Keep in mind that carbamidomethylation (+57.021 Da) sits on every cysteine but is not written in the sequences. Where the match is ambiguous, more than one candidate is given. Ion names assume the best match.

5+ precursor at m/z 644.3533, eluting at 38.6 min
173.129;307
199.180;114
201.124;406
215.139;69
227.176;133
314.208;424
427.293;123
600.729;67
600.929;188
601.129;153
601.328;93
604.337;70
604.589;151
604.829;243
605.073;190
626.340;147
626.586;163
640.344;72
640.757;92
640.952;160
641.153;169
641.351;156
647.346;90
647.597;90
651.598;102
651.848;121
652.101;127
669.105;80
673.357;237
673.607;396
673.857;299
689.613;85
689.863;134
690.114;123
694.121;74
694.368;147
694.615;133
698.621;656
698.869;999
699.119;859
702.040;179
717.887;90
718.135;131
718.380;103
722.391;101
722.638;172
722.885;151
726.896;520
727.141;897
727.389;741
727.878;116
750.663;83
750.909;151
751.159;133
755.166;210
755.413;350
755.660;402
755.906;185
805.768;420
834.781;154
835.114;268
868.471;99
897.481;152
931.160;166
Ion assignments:
  702.040 y20³⁺
  805.768 y23³⁺
  834.781 y24³⁺
  868.471 y25³⁺
  897.481 y26³⁺
  931.160 y27³⁺
  201.124 b2
  314.208 b3
  427.293 b4
  173.129 a2
  640.757 precursor-H2O⁵⁺
  640.952 precursor-NH3⁵⁺
  641.153 precursor-NH3⁵⁺+i
  641.351 precursor-NH3⁵⁺+2i
  835.114 y24³⁺+i
Top candidate: SLILTSTSPTLPRPHSPLPGHLGSSPLDSPR
ID confidence: 90%
Modifications: none
Molecular formula: C142H233N41O44
Precursor error: +1.4 ppm
Cleavages seen: 8 of 30
Order taken from the database: S1-L2, P9-L11, P12-R31

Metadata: Conditions of this sample: run type: standard. Fragmentation was done with HCD. These are synthetic peptides, not a digest.